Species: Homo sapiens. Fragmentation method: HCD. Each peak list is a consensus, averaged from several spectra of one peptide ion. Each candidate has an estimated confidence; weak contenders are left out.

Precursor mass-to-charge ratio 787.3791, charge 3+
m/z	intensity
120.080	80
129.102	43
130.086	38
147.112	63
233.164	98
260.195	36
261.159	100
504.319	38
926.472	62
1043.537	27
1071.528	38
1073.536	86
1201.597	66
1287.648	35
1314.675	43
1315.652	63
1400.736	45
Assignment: WEMEDKNIIQFVHGEEDLK (prob. 90%)
Explained intensity: 57%; Cleavages seen: 6 of 18; Source protein: Programmed cell death 1 ligand 1 (CD274, Q9NZQ7); Protein positions: 57-75; Protein's organism: Homo sapiens; Residues whose order the peaks leave open: W1-I8, V12-D17
Fragment ions:
120.080	80	imm(F)
129.102	43	y1-H2O
130.086	38	y1-NH3
147.112	63	y1
233.164	98	none
260.195	36	y2
261.159	100	none
504.319	38	none
926.472	62	y8
1043.537	27	none
1071.528	38	none
1073.536	86	y9
1201.597	66	y10
1287.648	35	b10
1314.675	43	y11
1315.652	63	none
1400.736	45	none